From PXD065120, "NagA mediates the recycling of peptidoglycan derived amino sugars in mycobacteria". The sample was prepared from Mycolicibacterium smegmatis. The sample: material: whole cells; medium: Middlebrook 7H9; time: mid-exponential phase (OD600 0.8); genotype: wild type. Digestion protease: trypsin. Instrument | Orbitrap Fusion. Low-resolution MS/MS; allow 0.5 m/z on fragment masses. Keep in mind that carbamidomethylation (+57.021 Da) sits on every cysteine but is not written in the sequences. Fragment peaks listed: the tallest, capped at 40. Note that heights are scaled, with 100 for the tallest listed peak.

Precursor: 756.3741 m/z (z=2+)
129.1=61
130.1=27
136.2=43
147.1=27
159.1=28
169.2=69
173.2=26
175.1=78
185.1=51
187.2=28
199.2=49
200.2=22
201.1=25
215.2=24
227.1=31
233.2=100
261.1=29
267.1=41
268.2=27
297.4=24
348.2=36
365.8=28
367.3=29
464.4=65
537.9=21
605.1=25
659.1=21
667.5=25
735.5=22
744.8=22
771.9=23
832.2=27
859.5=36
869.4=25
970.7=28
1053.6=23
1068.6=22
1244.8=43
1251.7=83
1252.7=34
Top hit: M[+15.9949]IPTSTDLVEAYR, probable, 90%
PTMs: oxidation on M1
Monoisotopic mass: 1510.7337 Da
Precursor error: -0.1 ppm
Explained intensity: 27%
Backbone bonds with an ion: 3 of 12
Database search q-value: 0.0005
Protein match: amidase (MSMEI_2437, I7FBM2)
Protein's organism: Mycolicibacterium smegmatis
Measured neutral mass: 1510.734 Da
Explained peaks:
129.1=61 <n/a>
130.1=27 <n/a>
136.2=43 <Imm-Y>
147.1=27 <n/a>
159.1=28 <n/a>
169.2=69 <n/a>
173.2=26 <n/a>
175.1=78 <y1+>
185.1=51 <n/a>
187.2=28 <n/a>
199.2=49 <n/a>
200.2=22 <n/a>
201.1=25 <n/a>
215.2=24 <n/a>
227.1=31 <n/a>
233.2=100 <a2+>
261.1=29 <b2+>
267.1=41 <n/a>
268.2=27 <n/a>
297.4=24 <n/a>
348.2=36 <n/a>
365.8=28 <n/a>
367.3=29 <n/a>
464.4=65 <n/a>
537.9=21 <n/a>
605.1=25 <n/a>
659.1=21 <n/a>
667.5=25 <n/a>
735.5=22 <n/a>
744.8=22 <n/a>
771.9=23 <n/a>
832.2=27 <n/a>
859.5=36 <n/a>
869.4=25 <n/a>
970.7=28 <n/a>
1053.6=23 <y9+>
1068.6=22 <n/a>
1244.8=43 <n/a>
1251.7=83 <y11+>
1252.7=34 <y11+ iso1>